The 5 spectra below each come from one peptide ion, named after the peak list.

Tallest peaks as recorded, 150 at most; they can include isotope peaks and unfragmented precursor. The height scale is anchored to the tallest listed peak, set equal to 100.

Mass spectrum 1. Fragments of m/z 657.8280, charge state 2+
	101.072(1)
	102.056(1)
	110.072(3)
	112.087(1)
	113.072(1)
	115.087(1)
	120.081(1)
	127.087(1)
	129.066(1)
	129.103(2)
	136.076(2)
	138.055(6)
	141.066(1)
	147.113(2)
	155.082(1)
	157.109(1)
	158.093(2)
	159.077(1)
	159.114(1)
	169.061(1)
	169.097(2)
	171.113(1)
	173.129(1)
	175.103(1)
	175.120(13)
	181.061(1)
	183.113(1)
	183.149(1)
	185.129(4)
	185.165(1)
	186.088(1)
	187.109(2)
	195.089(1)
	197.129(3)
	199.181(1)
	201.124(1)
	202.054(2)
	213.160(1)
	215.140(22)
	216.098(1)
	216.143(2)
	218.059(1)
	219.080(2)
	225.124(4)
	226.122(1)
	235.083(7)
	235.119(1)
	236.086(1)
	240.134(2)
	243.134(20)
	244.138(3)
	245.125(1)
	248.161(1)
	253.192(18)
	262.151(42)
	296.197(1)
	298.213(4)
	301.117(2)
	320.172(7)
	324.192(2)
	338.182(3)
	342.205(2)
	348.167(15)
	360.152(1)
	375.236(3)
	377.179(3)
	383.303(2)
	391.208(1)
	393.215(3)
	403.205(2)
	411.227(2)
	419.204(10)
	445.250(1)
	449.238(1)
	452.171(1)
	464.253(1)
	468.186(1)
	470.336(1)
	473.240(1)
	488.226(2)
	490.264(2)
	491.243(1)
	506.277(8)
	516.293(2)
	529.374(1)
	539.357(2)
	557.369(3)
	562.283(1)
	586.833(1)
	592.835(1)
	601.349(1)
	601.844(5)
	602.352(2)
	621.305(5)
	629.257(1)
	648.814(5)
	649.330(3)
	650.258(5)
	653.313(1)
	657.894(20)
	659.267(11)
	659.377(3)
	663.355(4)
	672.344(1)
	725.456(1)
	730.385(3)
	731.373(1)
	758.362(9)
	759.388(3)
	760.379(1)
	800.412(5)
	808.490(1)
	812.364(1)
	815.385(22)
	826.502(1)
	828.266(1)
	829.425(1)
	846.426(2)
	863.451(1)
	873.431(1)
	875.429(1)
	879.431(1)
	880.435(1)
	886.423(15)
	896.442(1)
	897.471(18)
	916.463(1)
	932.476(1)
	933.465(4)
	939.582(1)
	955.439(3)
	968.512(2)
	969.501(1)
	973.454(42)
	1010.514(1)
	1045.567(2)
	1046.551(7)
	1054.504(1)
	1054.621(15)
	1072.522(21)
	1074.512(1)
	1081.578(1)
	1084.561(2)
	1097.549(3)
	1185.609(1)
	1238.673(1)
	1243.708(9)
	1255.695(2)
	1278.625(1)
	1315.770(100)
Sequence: ELVSAGHDMSLR
Confidence: 0.99
Theoretical neutral mass: 1313.6398 Da
Peak labels: 102.06 = a1; 110.07 = immonium H; 112.09 = immonium R-NH3; 157.11 = y1-H2O; 158.09 = y1-NH3; 175.12 = y1; 215.14 = a2; 216.10 = int SAG; 216.14 = a2+i; 225.12 = b2-H2O; 243.13 = b2; 244.14 = b2+i; 324.19 = b3-H2O; 342.21 = b3; 375.24 = y3; 411.23 = b4-H2O; 506.28 = y4; 621.31 = y5; 758.36 = y6; 815.39 = y7; 886.42 = y8; 955.44 = y9-H2O; 973.45 = y9; 1054.50 = y10-H2O; 1072.52 = y10; 1185.61 = y11

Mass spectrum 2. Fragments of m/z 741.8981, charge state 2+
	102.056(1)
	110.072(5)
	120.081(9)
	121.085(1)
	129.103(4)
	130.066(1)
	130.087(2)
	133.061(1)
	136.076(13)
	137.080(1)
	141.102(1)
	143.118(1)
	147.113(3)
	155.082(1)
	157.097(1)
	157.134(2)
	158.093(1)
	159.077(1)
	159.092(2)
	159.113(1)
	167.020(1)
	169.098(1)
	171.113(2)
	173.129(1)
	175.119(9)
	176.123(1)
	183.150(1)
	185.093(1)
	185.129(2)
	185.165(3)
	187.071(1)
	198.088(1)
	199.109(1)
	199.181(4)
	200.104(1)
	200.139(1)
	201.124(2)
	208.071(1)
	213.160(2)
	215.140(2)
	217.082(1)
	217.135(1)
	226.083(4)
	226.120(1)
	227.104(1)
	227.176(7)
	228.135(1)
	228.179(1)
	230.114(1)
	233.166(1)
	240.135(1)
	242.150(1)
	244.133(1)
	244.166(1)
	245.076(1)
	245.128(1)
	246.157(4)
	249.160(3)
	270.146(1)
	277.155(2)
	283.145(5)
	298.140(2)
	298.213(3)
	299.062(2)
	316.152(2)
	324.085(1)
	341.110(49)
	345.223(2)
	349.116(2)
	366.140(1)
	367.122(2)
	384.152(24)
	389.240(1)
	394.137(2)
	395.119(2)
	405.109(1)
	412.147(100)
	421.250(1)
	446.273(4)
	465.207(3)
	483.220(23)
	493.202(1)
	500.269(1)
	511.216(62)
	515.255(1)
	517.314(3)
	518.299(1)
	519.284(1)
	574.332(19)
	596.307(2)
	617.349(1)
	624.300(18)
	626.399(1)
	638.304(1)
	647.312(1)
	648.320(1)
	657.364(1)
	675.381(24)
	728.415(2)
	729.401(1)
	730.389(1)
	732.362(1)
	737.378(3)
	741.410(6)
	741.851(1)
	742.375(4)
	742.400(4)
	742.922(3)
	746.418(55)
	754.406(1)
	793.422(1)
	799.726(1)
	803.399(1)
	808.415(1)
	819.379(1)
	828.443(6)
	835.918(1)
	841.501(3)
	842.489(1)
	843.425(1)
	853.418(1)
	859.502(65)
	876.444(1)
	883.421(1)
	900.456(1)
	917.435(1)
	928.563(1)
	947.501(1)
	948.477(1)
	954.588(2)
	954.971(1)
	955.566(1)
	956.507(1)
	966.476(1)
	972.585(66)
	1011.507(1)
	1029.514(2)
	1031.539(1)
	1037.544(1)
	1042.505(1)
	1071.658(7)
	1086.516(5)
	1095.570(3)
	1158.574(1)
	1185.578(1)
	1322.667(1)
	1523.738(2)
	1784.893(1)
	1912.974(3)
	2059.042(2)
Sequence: (-17.03)-QNDAVIIATGATVAR
Confidence: 0.99
Theoretical neutral mass: 1481.7838 Da
Peak labels: 143.12 = int AV-CO; 157.13 = int IA-CO; 158.09 = y1-NH3; 159.08 = int TG; 171.11 = int AV; 173.13 = int TV-CO; 175.12 = y1; 176.12 = y1+i; 185.13 = int IA; 185.17 = int VI-CO; 187.07 = int DA; 198.09 = a2; 199.18 = int II-CO; 201.12 = int TV; 208.07 = b2-H2O; 213.16 = int VI; 226.08 = b2; 227.18 = int II; 228.18 = int II+i; 230.11 = int ATG; 246.16 = y2; 298.21 = int IIA; 324.09 = b3-NH3; 341.11 = b3; 345.22 = y3; 384.15 = a4; 394.14 = b4-H2O; 395.12 = b4-NH3; 412.15 = b4; 421.25 = y9-H2O²⁺; 446.27 = y4; 483.22 = a5; 493.20 = b5-H2O; 511.22 = b5; 517.31 = y5; 574.33 = y6; 596.31 = a6; 624.30 = b6; 657.36 = y7-H2O; 675.38 = y7; 737.38 = b7; 746.42 = y8; 808.42 = b8; 859.50 = y9; 948.48 = b10-H2O; 955.57 = y10-NH3; 972.59 = y10; 1071.66 = y11

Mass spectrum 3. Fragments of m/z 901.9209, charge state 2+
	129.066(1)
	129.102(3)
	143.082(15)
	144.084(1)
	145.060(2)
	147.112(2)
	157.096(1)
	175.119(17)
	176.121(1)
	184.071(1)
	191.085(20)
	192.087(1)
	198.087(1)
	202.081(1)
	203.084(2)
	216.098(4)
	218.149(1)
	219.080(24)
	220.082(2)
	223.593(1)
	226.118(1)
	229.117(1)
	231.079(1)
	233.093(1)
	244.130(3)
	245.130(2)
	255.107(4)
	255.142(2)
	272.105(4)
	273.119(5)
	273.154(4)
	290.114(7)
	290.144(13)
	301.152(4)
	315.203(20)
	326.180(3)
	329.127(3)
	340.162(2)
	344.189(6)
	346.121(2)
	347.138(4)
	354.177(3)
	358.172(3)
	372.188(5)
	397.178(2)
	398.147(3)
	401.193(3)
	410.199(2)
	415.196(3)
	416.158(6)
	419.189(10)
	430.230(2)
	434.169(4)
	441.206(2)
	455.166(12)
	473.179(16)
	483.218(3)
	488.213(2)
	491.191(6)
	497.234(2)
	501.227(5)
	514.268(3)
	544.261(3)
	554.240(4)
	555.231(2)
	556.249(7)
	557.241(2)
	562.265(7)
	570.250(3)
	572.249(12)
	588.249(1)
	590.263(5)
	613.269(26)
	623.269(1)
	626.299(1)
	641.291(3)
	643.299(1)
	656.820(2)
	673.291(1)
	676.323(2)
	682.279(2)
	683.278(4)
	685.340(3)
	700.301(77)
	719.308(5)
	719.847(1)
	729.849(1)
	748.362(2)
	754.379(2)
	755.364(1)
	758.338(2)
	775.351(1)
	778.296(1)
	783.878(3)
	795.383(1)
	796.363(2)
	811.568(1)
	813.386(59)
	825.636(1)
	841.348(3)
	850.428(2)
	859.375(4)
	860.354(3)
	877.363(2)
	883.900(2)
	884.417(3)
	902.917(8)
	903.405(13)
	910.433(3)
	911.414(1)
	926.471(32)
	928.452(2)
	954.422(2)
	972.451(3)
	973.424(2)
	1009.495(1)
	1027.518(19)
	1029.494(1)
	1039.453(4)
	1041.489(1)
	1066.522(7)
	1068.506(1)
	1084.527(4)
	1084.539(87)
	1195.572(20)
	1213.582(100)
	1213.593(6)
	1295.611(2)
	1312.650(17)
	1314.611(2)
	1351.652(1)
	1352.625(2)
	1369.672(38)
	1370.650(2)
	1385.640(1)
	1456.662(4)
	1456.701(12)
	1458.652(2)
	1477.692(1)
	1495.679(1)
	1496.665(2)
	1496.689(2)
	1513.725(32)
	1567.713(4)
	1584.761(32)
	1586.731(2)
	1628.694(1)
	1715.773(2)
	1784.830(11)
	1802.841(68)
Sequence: SMAGSGVEGTIISGHEDR
Confidence: 0.99
Theoretical neutral mass: 1801.8265 Da
Peak labels: 129.07 = int AG; 129.10 = int GV-CO; 145.06 = int GS; 157.10 = int GV; 175.12 = y1; 176.12 = y1+i; 184.07 = int GSG-H2O; 191.09 = a2; 192.09 = a2+i; 198.09 = int AGS-H2O; 202.08 = int GSG; 203.08 = int MA; 216.10 = int AGS; 219.08 = b2; 220.08 = b2+i; 226.12 = int SGV-H2O; 229.12 = int VE; 244.13 = int SGV; 272.11 = b3-H2O; 273.12 = y2-NH3; 290.11 = b3; 290.14 = y2; 301.15 = int GSGV; 329.13 = b4-H2O; 347.14 = b4; 416.16 = b5-H2O; 419.19 = y3; 434.17 = b5; 473.18 = b6-H2O; 491.19 = b6; 556.25 = y4; 562.27 = a7; 572.25 = b7-H2O; 590.26 = b7; 613.27 = y5; 683.28 = y6-NH3; 685.34 = y13²⁺; 700.30 = y6; 719.31 = b8; 719.85 = y14-H2O²⁺; 748.36 = y15-H2O²⁺; 783.88 = y16-H2O²⁺; 795.38 = y7-H2O; 796.36 = y7-NH3; 813.39 = y7; 926.47 = y8; 972.45 = b11-H2O; 1027.52 = y9; 1066.52 = y10-H2O; 1084.54 = y10; 1195.57 = y11-H2O; 1213.58 = y11; 1312.65 = y12; 1351.65 = y13-H2O; 1369.67 = y13; 1456.70 = y14; 1495.68 = b16-H2O; 1496.69 = y15-NH3; 1584.76 = y16; 1802.84 = parent

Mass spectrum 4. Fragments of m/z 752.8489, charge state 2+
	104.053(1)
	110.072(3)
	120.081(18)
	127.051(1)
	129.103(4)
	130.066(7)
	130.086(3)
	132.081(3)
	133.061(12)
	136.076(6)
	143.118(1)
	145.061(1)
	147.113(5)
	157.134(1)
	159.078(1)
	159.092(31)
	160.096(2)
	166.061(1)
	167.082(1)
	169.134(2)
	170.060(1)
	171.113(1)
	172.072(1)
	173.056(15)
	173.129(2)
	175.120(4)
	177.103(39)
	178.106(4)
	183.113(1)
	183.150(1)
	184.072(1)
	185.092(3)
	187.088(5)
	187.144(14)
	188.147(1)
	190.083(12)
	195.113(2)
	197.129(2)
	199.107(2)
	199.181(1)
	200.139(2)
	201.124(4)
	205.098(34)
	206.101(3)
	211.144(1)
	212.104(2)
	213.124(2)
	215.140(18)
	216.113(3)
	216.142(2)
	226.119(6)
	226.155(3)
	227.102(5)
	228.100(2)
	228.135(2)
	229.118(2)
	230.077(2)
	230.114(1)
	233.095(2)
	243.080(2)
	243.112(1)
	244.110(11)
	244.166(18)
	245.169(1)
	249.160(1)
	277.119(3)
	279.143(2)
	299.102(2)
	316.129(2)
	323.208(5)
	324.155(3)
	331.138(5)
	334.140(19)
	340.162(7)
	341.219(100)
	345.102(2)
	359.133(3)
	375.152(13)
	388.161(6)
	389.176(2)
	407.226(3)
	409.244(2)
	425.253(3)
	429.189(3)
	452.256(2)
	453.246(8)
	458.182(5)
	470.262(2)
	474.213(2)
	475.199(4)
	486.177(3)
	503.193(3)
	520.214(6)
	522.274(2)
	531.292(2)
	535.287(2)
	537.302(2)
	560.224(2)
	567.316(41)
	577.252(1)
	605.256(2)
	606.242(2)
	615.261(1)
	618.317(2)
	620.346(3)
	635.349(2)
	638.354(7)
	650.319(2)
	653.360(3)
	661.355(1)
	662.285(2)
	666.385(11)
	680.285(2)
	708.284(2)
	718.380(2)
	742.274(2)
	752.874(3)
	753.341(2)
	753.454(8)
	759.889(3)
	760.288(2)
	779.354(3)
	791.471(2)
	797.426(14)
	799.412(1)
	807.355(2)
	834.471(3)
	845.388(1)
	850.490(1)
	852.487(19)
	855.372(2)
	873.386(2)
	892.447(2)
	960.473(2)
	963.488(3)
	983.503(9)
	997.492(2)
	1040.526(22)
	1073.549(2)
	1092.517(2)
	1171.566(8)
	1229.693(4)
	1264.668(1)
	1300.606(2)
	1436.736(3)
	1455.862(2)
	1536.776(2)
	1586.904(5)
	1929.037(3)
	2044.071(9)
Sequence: GFEMGWMVPEPPK
Confidence: 0.99
Theoretical neutral mass: 1503.6890 Da
Peak labels: 104.05 = immonium M; 120.08 = immonium F; 129.10 = y1-H2O; 130.09 = y1-NH3; 147.11 = y1; 159.09 = immonium W; 160.10 = immonium W+i; 169.13 = int VP-CO; 177.10 = a2; 178.11 = a2+i; 187.09 = b2-H2O; 195.11 = int PP; 197.13 = int VP; 199.11 = int PE-CO; 205.10 = b2; 206.10 = b2+i; 216.11 = int GW-CO; 226.16 = y2-H2O; 227.10 = int PE; 244.11 = int GW; 244.17 = y2; 245.17 = y2+i; 277.12 = int FE; 316.13 = b3-H2O; 323.21 = y3-H2O; 324.16 = int PEP; 334.14 = b3; 341.22 = y3; 375.15 = int MGW; 452.26 = y4-H2O; 470.26 = y4; 567.32 = y5; 666.39 = y6; 680.29 = a6; 708.28 = b6; 797.43 = y7; 983.50 = y8; 1040.53 = y9; 1171.57 = y10; 1300.61 = y11

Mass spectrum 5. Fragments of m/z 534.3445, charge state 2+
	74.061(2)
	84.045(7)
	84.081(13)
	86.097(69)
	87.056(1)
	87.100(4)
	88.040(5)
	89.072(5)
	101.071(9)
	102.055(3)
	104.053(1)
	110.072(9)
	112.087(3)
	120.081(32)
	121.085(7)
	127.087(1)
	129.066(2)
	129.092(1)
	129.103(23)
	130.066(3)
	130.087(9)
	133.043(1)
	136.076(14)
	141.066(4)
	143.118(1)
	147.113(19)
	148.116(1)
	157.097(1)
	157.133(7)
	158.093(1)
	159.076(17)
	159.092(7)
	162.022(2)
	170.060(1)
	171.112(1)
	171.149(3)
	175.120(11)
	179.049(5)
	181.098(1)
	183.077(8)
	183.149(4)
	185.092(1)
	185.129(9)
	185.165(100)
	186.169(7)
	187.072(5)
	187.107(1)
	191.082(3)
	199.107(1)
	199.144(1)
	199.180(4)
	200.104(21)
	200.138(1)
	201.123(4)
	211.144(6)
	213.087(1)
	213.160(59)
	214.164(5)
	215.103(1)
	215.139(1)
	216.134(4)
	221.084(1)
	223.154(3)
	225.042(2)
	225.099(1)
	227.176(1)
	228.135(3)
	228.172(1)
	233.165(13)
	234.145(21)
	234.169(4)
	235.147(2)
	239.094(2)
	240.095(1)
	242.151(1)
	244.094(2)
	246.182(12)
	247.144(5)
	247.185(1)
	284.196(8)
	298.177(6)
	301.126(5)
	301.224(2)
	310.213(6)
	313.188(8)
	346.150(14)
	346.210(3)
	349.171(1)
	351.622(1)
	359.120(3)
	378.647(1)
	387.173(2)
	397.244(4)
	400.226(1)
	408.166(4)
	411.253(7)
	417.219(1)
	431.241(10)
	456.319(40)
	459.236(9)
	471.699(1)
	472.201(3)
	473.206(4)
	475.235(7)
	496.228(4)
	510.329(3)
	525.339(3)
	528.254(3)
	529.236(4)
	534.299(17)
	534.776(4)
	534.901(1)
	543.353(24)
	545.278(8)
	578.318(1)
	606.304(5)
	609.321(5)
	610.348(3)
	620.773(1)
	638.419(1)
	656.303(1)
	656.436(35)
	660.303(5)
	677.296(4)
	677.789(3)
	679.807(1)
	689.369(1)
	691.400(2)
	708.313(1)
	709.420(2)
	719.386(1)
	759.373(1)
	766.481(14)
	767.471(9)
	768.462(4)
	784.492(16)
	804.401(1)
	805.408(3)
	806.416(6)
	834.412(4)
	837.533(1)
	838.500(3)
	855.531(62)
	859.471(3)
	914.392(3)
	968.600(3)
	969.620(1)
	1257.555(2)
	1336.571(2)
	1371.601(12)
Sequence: VLAQLSPIVK
Confidence: 0.99
Theoretical neutral mass: 1066.6750 Da
Peak labels: 84.05 = immonium Q-NH3; 84.08 = immonium K-NH3; 86.10 = immonium L/I; 87.10 = immonium L/I+i; 101.07 = immonium Q; 129.10 = y1-H2O; 130.09 = y1-NH3; 147.11 = y1; 148.12 = y1+i; 157.10 = int SP-CO; 157.13 = int LA-CO; 183.15 = int PI-CO; 185.09 = int SP; 185.13 = int LA; 185.17 = a2; 186.17 = a2+i; 200.10 = int AQ; 201.12 = int LS; 211.14 = int PI; 213.16 = b2; 214.16 = b2+i; 228.17 = y2-H2O; 242.15 = int QL; 246.18 = y2; 247.19 = y2+i; 284.20 = b3; 298.18 = int LSP; 310.21 = int PIV; 313.19 = int LAQ; 397.24 = int SPIV; 456.32 = y4; 525.34 = b5; 543.35 = y5; 638.42 = y6-H2O; 656.44 = y6; 709.42 = b7; 766.48 = y7-H2O; 767.47 = y7-NH3; 784.49 = y7; 838.50 = y8-NH3; 855.53 = y8

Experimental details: Biological source: Sordaria macrospora. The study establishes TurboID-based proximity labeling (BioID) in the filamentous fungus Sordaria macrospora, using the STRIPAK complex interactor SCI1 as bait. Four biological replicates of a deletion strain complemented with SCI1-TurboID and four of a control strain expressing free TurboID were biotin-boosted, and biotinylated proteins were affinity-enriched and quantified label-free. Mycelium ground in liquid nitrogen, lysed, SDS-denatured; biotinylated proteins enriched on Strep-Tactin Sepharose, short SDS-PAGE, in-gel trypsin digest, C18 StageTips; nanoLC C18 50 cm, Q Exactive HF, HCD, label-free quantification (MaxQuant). Peptides were generated by digestion with trypsin. The instrument was Q Exactive HF. Where isotope peaks gave a fragment's charge, it was converted to its singly charged m/z.